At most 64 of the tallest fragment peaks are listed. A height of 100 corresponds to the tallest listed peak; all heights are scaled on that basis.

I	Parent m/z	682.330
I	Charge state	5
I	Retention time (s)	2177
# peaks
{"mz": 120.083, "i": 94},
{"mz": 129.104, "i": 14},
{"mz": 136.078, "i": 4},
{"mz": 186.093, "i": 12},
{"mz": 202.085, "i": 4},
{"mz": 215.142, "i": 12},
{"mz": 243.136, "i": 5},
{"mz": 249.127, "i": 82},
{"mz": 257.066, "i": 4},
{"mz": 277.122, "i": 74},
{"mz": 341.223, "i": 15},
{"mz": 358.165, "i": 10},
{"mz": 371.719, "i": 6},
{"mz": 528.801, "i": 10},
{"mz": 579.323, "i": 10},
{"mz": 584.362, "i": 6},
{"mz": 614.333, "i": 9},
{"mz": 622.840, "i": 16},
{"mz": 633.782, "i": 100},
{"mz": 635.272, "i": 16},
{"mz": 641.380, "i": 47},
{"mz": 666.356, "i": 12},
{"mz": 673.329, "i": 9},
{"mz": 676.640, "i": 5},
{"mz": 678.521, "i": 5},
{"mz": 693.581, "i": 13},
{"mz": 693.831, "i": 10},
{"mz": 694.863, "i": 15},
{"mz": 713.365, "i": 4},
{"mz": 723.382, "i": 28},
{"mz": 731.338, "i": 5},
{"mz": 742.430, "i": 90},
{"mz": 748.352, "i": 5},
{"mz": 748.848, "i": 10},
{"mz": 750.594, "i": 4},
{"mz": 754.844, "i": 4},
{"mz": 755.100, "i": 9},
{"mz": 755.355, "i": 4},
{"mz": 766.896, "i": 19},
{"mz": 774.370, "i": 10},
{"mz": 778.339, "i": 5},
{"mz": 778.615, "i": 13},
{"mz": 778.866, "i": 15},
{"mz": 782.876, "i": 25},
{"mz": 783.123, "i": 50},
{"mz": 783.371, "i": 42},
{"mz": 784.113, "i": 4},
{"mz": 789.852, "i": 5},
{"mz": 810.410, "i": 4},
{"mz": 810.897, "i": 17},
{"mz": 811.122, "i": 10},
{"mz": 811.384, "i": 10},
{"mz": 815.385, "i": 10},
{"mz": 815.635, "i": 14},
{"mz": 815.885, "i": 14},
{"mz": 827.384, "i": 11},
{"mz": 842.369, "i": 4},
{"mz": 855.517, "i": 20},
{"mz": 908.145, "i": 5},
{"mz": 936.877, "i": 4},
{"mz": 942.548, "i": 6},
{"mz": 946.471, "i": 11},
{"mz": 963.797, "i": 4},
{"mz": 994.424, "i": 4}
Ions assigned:
341.223  y3 +PPK
584.362  y5 +SR
641.380  y6 +G
742.430  y7 +T
371.719  y7^2
855.517  y8 +L
942.548  y9 +S
528.801  y10^2 +N
579.323  y11^2 +T
622.840  y12^2 +S
666.356  y13^2 +S
694.863  y14^2 +G
723.382  y15^2 +G
766.896  y16^2 +S
810.410  y17^2 +S
946.471  y21^2
129.104  y1-H2O
614.333  y12-NH3^2
202.085  internal SGG
Sequence: SIPGQDSSLQLTC[+57.0215]KGGGTSSGGSSTNSLTGSRPPK picked at isotope +1
Est. probability: 0.50
Could also be: SIPGQDSSLQ[+0.9840]LTC[+57.0215]KGGGTSSGGSSTNSLTGSRPPK 0.20; SIPGQ[+0.9840]DSSLQLTC[+57.0215]KGGGTSSGGSSTNSLTGSRPPK 0.20
Source protein: Early estrogen-induced gene 1 protein (EEIG1, Q5T9C2); Taxon: Homo sapiens

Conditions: In terms of species, the sample is from Homo sapiens. Tandem mass spectra were obtained by HCD.